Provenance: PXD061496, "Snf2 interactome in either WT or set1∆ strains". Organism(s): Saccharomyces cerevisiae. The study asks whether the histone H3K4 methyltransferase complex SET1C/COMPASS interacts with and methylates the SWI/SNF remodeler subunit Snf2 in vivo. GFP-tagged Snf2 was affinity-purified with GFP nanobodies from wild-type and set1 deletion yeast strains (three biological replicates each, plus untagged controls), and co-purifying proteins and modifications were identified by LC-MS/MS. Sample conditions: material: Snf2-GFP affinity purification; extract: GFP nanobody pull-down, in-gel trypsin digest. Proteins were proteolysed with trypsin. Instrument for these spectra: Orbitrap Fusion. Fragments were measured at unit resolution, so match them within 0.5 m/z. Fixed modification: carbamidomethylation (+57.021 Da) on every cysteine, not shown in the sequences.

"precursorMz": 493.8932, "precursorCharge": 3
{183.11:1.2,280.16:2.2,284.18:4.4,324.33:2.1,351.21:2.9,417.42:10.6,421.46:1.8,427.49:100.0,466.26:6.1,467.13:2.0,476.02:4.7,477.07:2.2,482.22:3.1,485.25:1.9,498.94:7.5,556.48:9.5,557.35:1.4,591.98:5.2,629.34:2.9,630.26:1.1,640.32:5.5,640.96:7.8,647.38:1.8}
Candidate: EAPADYWTHAYR (prob. 99%)
Formula: C68H90N18O20
Bond coverage: 4 of 11
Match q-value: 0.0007
Source protein: Transcription regulatory protein SNF6 (SNF6, P18888)
Protein positions: 223-234
Observed mass: 1478.658 Da
Peak assignments: y10^3+ at 427.49, y6^2+ or b7^2+ at 417.42, y8^2+ at 556.48, y7^2+ at 498.94, b5-H2O at 466.26, y10^2+ at 640.32, y9^2+ at 591.98, b4-H2O at 351.21, b3-H2O at 280.16, b5-H2O M+1 at 467.13